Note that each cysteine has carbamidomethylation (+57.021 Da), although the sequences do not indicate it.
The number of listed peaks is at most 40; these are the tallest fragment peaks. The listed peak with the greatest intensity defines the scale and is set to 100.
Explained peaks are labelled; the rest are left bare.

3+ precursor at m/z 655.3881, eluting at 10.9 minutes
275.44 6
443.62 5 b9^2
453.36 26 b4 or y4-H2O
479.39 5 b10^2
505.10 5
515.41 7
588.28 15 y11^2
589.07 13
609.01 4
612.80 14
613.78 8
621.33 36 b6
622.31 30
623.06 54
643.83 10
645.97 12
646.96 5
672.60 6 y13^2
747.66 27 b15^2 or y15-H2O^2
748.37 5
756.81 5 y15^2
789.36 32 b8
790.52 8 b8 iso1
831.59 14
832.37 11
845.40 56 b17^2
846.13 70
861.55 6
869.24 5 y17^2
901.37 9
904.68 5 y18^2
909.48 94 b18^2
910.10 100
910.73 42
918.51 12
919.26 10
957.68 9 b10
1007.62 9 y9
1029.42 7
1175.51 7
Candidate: RAPQPAPAPAPSRPVPVKK (prob. 0.99)
Modifications: none; Elemental formula: C89H150N28O22; Monoisotopic mass: 1963.1479 Da; Mass error: -2.8 ppm; Explained intensity: 43%; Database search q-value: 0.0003; Protein: Translation initiation factor IF-2 (infB, B2UQQ3); Location: 26-44; Organism: Akkermansia muciniphila; Order not fixed by the main ion series: P3-Q4, P5-A6, P7-A8, P11-V17

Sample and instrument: The analysed material came from Akkermansia muciniphila ATCC BAA-835. The study asks whether Akkermansia muciniphila can grow on human milk and degrade human milk oligosaccharides using its mucin-degrading enzymes. Label-free proteomics compared cells grown in basal medium with purified mucin (15 h) against cells grown with 10% human milk (48 h), with 4 biological replicates each and each gel lane cut into three slices. Experimental condition: strain: Muc T (ATCC BAA-835); material: cells; genotype: wild type; medium: basal medium with 0.5% purified mucin; time: 15 h. The peptides come from proteins digested with trypsin. Tandem mass spectra were obtained on LTQ Orbitrap by means of CID fragmentation. Low-resolution MS/MS; allow 0.5 m/z on fragment masses.